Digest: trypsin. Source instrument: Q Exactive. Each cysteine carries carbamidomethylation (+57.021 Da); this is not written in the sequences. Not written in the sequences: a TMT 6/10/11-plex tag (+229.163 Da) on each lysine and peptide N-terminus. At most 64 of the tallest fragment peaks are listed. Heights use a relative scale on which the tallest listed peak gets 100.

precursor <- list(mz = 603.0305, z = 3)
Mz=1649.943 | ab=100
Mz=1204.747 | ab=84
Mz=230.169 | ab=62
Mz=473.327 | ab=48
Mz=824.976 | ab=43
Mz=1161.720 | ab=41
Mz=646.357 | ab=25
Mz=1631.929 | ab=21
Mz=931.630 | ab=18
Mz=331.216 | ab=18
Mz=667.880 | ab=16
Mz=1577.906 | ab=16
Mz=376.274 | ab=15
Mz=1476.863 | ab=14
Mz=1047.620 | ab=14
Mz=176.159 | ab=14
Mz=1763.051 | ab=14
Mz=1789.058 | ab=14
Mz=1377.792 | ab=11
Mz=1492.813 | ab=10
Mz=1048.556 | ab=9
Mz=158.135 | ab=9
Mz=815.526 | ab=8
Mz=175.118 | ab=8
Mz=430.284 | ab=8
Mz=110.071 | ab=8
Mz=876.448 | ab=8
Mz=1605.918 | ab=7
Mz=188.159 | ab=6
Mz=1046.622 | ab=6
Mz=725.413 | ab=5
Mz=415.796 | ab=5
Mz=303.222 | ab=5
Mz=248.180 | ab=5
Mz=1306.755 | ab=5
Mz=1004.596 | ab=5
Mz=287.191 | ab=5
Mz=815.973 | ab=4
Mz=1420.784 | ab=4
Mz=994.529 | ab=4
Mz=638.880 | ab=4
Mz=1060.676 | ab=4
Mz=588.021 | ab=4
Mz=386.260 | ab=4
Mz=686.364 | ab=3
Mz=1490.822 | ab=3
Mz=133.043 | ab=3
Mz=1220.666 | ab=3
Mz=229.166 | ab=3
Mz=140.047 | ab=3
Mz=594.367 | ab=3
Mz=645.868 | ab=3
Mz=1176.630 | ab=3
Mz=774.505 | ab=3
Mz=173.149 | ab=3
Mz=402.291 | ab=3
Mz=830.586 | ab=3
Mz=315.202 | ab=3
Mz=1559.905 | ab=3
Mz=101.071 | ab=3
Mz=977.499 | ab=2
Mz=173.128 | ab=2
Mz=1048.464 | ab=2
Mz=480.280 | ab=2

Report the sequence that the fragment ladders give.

Given a precursor m/z of 603.0305 and a charge of 3+, the neutral mass equals 1806.070 Da.

Stepping through the y ions from the C-terminus, beginning from water plus a proton (19.018):
y1 376.274: +357.256 = K(+229.16)
y2 473.327: +97.053 = P
y3 830.586: +357.259 = K(+229.16)
y4 931.630: +101.044 = T
y5 1060.676: +129.046 = E
y6 1161.720: +101.044 = T
y8 1377.792: +216.072 = possibly D + T, or E + S
y9 1476.863: +99.071 = V
The gap from the last y ion to the whole peptide (MH+) is 330.21, which corresponds to T with the terminal +229.16

b series, reading in from the N-terminus, initial value a proton (1.007):
b1 331.216: +330.209 = T with the terminal +229.16
b2 430.284: +99.068 = V
b4 646.357: +216.073 = possibly D + T, or E + S
b6 876.448: +230.091 = possibly E + T, or M + V
b7 977.499: +101.051 = T
MH+ - H2O - last b ion: 811.57 = an unresolved gap

Result: TV(216.073 Da)TETKPK, incomplete where a mass is shown.

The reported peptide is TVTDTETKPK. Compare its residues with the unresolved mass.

Gap 216.073 -> TD (216.075)
The peptide's calculated mass is 1806.071 Da.

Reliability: 0.99
Peak labels:
* 376.274 = y(1)
* 473.327 = y(2)
* 830.586 = y(3)
* 415.796 = y(3)²⁺
* 931.630 = y(4)
* 1060.676 = y(5)
* 1161.720 = y(6)
* 638.880 = y(7)²⁺
* 1377.792 = y(8)
* 1476.863 = y(9)
* 331.216 = b(1)
* 430.284 = b(2)
* 646.357 = b(4)
* 876.448 = b(6)
* 977.499 = b(7)
* 667.880 = b(8)²⁺
* 303.222 = a(1)
* 402.291 = a(2)
* 230.169 = intact tag